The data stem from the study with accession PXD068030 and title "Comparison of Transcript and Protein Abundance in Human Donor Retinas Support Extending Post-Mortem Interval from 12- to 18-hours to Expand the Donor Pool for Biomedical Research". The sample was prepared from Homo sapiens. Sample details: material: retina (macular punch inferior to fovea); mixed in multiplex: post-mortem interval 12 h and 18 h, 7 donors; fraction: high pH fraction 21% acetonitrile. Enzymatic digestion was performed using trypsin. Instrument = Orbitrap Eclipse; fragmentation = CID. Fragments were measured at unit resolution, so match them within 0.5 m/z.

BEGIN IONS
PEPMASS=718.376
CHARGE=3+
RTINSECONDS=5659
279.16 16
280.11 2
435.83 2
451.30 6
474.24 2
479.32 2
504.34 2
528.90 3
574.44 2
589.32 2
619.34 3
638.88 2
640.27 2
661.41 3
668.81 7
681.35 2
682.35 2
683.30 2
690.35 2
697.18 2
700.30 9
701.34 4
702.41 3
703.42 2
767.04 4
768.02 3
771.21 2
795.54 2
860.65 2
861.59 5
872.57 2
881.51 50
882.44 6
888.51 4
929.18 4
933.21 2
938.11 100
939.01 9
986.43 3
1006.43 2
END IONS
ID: (tmtpro)-GQVLSVC(cam)VEEENIIPY
P(correct): 90%
Molecular formula: C89[13C]7H154N20[15N]2O31S; Bonds covered: 8 of 15; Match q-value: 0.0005; Specificity: one end was not made by the enzyme; Order taken from the database: G1-V3, L4-V6, C7-V8, N12-I13
Ion assignments: y2 at 279.16; b8²⁺ at 574.44; b3 at 589.32; y5 at 619.34; b9²⁺ at 638.88; b13-H2O²⁺ at 872.57; b13²⁺ at 881.51; b6 at 888.51; b14²⁺ at 938.11; b15²⁺ at 986.43; y8 at 1006.43